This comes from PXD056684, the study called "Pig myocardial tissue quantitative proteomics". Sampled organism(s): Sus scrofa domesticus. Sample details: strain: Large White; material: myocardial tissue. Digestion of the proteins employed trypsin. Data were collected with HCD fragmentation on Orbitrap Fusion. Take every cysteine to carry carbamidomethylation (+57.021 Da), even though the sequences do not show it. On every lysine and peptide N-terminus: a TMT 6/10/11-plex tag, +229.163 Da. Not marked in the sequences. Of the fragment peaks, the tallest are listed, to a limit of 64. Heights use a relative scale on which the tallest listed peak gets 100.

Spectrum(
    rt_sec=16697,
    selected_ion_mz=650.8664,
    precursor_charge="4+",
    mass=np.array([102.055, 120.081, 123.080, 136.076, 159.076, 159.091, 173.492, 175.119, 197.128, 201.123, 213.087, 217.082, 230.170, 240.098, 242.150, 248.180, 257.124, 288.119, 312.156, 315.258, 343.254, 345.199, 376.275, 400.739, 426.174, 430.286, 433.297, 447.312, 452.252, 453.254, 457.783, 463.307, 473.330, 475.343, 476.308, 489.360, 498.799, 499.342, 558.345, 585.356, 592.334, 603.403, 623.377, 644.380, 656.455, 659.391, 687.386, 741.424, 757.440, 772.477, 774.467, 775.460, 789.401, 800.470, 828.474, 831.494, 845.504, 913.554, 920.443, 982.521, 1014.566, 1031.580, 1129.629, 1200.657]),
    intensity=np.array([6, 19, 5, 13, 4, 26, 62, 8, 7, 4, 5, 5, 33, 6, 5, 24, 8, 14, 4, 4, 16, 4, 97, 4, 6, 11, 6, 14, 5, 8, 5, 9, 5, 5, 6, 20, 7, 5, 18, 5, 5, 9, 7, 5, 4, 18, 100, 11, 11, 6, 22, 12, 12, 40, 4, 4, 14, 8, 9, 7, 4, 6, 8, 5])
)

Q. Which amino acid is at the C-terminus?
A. That is lysine (K).

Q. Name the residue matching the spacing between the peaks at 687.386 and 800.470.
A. The difference is 113.084, which corresponds to leucine or isoleucine (L/I), residue mass 113.084.

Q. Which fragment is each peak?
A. 376.28 y1 +K, 489.36 y2 +I, 603.40 y3 +N, 774.47 y5 +GN, 845.50 y6 +A, 1031.58 y7 +W, 343.25 b1 +L, 430.29 b2 +S, 558.35 b3 +Q, 687.39 b4 +E, 800.47 b5 +I, 913.55 b6 +L, 1129.63 b8 +TD, 1200.66 b9 +A, 757.44 y5-NH3, 828.47 y6-NH3, 315.26 a1, 659.39 a4, 772.48 a5, 217.08 int TD, 242.15 int LQ, 257.12 int QQ, 288.12 int TDA, 102.06 Imm-E, 159.09 Imm-W, 230.17 tag ion

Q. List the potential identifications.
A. {"LSQEILTDALQQWAGNNIK": "confident"}